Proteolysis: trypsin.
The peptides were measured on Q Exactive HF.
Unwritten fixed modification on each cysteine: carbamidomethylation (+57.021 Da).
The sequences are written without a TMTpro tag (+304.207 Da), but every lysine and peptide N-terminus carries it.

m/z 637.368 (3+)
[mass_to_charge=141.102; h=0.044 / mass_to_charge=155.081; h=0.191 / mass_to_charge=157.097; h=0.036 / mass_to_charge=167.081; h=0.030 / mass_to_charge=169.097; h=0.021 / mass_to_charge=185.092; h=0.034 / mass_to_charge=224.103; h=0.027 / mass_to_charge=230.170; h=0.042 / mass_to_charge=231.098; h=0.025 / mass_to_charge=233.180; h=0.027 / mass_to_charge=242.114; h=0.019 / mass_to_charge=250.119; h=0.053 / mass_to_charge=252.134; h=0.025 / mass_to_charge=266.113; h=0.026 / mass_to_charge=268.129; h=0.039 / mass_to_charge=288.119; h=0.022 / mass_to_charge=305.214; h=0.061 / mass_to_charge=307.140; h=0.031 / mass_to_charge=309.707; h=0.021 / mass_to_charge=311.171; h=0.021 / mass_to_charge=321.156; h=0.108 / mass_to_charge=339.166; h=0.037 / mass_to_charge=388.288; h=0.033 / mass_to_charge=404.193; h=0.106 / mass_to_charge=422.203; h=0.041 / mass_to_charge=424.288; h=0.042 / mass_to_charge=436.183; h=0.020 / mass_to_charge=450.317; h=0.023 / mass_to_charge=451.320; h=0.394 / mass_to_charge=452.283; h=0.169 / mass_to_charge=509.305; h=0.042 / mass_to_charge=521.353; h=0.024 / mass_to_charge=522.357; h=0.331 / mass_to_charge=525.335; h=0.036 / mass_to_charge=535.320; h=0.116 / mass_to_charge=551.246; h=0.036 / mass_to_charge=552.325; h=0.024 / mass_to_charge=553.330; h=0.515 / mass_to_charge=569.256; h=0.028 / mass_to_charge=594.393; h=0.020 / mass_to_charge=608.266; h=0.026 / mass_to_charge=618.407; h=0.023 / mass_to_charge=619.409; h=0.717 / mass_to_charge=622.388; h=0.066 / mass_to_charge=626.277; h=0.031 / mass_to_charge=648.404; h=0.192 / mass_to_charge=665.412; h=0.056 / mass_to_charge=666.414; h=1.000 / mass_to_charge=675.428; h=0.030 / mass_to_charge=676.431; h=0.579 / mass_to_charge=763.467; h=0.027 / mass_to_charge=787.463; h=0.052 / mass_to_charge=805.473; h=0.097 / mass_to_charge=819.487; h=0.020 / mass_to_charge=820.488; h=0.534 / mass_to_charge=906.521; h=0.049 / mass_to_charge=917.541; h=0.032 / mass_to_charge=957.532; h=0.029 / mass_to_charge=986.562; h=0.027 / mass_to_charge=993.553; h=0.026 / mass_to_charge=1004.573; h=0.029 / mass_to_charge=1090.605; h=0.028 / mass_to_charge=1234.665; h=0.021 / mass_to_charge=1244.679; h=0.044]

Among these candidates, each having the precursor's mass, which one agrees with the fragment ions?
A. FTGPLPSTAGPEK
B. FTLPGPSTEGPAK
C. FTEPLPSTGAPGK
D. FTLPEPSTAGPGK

B, which is FTLPGPSTEGPAK. Tally of matched b and y ions: 10 for A, 17 for B, 5 for C and 6 for D.

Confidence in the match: very strong
Fragment assignments: 141.10 is internal-PA-CO, 155.08 is internal-PG, 157.10 is internal-PS-CO, 167.08 is internal-PS-H2O, 169.10 is internal-PA, 185.09 is internal-PS, 224.10 is internal-GPS-H2O, 231.10 is internal-TE, 242.11 is internal-GPS, 252.13 is internal-PGP, 288.12 is internal-TEG, 305.21 is cleaved tag, 339.17 is internal-PGPS, 424.29 is a1, 451.32 is y1, 452.28 is b1, 522.36 is y2, 525.34 is a2, 535.32 is b2-H2O, 553.33 is b2, 569.26 is internal-PGPSTE, 619.41 is y3, 648.40 is b3-H2O, 666.41 is b3, 676.43 is y4, 763.47 is b4, 787.46 is y5-H2O, 805.47 is y5, 820.49 is b5, 906.52 is y6, 917.54 is b6, 986.56 is b7-H2O, 993.55 is y7, 1004.57 is b7, 1090.61 is y8, 1234.67 is b9, 1244.68 is y10